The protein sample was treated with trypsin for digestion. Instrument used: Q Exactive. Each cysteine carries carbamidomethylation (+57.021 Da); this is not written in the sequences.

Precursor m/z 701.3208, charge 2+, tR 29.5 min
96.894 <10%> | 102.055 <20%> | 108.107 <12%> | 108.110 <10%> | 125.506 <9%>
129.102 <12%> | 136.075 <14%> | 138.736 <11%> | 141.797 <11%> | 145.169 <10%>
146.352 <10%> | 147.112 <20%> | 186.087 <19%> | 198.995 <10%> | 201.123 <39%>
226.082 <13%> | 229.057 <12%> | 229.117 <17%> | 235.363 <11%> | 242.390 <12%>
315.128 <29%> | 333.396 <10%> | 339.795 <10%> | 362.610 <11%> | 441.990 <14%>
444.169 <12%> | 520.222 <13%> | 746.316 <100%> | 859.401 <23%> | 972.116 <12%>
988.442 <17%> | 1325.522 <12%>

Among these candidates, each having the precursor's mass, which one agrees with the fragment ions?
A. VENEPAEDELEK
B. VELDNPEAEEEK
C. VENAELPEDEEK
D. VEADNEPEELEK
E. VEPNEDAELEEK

Choice C (VENAELPEDEEK). Matching the b and y ions to the spectrum gives 2 for A, 2 for B, 6 for C, 2 for D and 2 for E.

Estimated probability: 99%
Assignments: 147.112 -> y1, 520.222 -> y4, 746.316 -> y6, 859.401 -> y7, 988.442 -> y8, 229.117 -> b2, 129.102 -> y1-18, 201.123 -> a2, 186.087 -> int NA, 315.128 -> int ENA, 444.169 -> int ENAE, 102.055 -> immonium E